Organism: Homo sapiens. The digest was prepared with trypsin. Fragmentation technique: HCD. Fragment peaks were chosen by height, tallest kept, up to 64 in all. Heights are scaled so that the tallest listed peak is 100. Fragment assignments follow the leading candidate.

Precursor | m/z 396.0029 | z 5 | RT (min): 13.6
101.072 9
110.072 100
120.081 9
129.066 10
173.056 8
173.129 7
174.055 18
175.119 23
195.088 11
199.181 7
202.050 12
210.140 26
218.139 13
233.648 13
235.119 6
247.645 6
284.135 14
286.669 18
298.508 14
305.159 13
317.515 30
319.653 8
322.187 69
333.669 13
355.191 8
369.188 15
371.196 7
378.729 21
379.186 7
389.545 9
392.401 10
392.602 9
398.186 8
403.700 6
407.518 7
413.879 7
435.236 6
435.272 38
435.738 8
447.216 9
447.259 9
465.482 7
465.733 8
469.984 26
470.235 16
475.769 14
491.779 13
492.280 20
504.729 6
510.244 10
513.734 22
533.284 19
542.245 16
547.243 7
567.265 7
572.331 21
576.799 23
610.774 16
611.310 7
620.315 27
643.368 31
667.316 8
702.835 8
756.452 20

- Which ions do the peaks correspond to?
  y1 = 175.119, y2 = 322.187, y3 = 435.272, y3^2+ = 218.139, y4 = 572.331, y4^2+ = 286.669, y5 = 643.368, y6 = 756.452, y6^2+ = 378.729, y7^2+ = 447.259, y7^3+ = 298.508, y8^2+ = 475.769, y8^3+ = 317.515, y9^2+ = 533.284, y10^2+ = 576.799, y11^2+ = 620.315, y11^3+ = 413.879, b4^2+ = 247.645, b5^2+ = 305.159, b6^2+ = 333.669, b7^2+ = 369.188, b10^2+ = 513.734, b11^2+ = 542.245, b12^2+ = 610.774, b12^3+ = 407.518, b13^2+ = 667.316, b14^2+ = 702.835, y11-H2O^2+ = 611.310, b8-H2O^2+ = 403.700, b9-H2O^2+ = 447.216, b10-H2O^2+ = 504.729, a2 = 173.129, prec-H2O^5+ = 392.401, prec-NH3^5+ = 392.602, int. GA-CO = 101.072, int. GA = 129.066, int. DG = 173.056, int. GH = 195.088, int. TRHD = 510.244, imm. H = 110.072, imm. F = 120.081

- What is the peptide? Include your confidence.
  VTRHDGASSDGHLAHIFR, confident

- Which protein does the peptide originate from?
  Nuclear prelamin A recognition factor (NARF, Q9UHQ1), residues 287 to 304.

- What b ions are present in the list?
  b4, b5, b6, b7, b10, b11, b12, b13 and b14.

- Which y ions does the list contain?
  y1, y2, y3, y4, y5, y6, y7, y8, y9, y10 and y11.

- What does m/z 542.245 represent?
  The peak at m/z 542.245 is assigned to b11^2+, which represents the first 11 residues (VTRHDGASSDG), charge 2+.